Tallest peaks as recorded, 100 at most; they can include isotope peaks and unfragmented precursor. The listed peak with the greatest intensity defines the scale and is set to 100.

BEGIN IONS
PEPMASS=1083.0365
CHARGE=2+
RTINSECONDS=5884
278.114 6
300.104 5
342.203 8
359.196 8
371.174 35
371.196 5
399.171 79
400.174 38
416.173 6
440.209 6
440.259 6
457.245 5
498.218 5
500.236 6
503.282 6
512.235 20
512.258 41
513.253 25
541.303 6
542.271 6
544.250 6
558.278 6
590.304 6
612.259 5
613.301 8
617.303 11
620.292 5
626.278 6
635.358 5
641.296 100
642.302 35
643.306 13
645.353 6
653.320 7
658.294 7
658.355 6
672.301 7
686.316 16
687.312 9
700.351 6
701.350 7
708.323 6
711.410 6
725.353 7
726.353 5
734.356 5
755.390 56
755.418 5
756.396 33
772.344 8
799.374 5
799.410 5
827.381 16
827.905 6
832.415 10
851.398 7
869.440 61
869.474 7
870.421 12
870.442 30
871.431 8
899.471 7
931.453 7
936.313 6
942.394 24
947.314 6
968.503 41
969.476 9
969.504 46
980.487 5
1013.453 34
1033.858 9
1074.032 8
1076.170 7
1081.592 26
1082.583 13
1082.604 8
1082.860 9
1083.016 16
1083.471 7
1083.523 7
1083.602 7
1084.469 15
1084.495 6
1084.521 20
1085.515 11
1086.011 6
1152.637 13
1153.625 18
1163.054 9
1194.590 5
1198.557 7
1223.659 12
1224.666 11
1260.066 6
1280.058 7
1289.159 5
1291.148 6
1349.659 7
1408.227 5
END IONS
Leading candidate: C(pyrocam)VGVLEWDAAIVNPEGIDPK (leaning, 70%)
Ions assigned:
| m/z | ion |
|---|---|
| 300.104 | b3 |
| 342.203 | internal-VLE |
| 359.196 | y3 |
| 371.174 | a4 |
| 371.196 | internal-DAAI |
| 399.171 | b4 |
| 400.174 | b4 isotope |
| 512.235 | internal-PEGID |
| 512.258 | b5 |
| 541.303 | y10^2 |
| 613.301 | a6 |
| 641.296 | b6 |
| 642.302 | b6 isotope |
| 643.306 | b6 2nd isotope |
| 658.355 | y6 |
| 755.390 | y7 |
| 756.396 | y7 isotope |
| 827.381 | b7 |
| 869.440 | y8 |
| 870.442 | y8 isotope |
| 942.394 | b8 |
| 968.503 | y9 |
| 969.504 | y9 isotope |
| 1013.453 | b9 |
| 1074.032 | p-H2O^2 |
| 1152.637 | y11 |
| 1223.659 | y12 |
| 1224.666 | y12 isotope |

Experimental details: Sample organism: Adineta vaga. Experimental condition: material: whole animal soluble protein extract. Proteolysis was carried out with trypsin. MS instrument: timsTOF Pro.